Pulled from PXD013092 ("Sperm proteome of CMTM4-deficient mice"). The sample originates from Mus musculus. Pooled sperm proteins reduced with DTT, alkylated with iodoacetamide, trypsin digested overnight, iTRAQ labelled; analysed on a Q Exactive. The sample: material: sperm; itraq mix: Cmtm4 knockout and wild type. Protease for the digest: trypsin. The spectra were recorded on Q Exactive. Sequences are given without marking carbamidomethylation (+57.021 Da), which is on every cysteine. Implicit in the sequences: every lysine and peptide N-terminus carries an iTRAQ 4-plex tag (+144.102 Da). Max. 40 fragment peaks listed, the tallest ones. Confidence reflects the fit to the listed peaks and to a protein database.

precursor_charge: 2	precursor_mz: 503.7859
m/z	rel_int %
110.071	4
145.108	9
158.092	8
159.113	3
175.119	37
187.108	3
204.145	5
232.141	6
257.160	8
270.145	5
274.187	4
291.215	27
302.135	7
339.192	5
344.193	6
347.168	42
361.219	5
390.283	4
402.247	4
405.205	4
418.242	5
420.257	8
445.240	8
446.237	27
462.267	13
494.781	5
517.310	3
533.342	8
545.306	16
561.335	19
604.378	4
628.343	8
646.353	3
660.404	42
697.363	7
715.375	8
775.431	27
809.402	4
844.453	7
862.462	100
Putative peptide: SDVVTSVR (prob. 99%)
Modifications: only the fixed ones; Chemical formula: C39[13C]3H75N12[15N]O15; Mass error: -0.4 ppm; Share of listed intensity explained: 62%; Backbone bonds with an ion: 7 of 7; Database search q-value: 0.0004; From protein: Ornithine aminotransferase, mitochondrial (Oat, P29758); Position in protein: 365-372; Taxon: Mus musculus; Neutral mass: 1005.557 Da; Order not fixed by the main ion series: none
Marked peaks:
m/z 145.108: cleaved tag
m/z 158.092: y1-NH3
m/z 159.113: int SV-CO
m/z 175.119: y1
m/z 187.108: int SV
m/z 204.145: a1
m/z 232.141: b1
m/z 257.160: y2-NH3
m/z 274.187: y2
m/z 344.193: y3-NH3
m/z 347.168: b2
m/z 361.219: y3
m/z 418.242: a3
m/z 445.240: y4-NH3
m/z 446.237: b3
m/z 462.267: y4
m/z 494.781: parent-H2O^2+
m/z 517.310: a4
m/z 545.306: b4
m/z 561.335: y5
m/z 628.343: b5-H2O
m/z 646.353: b5
m/z 660.404: y6
m/z 715.375: b6-H2O
m/z 775.431: y7